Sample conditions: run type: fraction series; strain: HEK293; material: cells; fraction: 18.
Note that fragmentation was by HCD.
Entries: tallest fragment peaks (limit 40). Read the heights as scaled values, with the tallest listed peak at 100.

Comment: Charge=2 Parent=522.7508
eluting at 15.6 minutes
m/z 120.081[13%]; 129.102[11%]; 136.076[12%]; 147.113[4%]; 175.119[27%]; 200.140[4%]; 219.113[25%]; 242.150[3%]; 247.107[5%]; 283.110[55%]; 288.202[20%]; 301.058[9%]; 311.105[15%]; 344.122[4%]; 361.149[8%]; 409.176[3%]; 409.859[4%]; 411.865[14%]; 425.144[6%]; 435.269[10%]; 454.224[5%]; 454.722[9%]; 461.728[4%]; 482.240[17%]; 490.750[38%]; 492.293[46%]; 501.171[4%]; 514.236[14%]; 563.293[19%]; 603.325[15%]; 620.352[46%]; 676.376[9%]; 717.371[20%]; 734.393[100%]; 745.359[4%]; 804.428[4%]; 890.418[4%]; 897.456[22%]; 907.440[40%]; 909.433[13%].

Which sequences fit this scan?
M(+15.99)YNQGFIR (confident)

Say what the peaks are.
- imm F, 120.081
- imm Y, 136.076
- y1, 175.119
- b2-CH4SO, 247.107
- a2, 283.110
- y2, 288.202
- b2, 311.105
- b3-CH4SO, 361.149
- b3, 425.144
- y3, 435.269
- p-CH4SO++, 490.750
- y4, 492.293
- p-NH3++, 514.236
- y5-NH3, 603.325
- y5, 620.352
- y6-NH3, 717.371
- y6, 734.393
- y7, 897.456

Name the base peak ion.
At m/z 734.393: y6, corresponding to the last 6 residues (NQGFIR), charge 1+.

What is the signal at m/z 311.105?
The ion b2 gives the peak at m/z 311.105; it corresponds to the first 2 residues (MY), charge 1+.

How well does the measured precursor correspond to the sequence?
The m/z calculates to 522.7502, so the error is +1.1 ppm.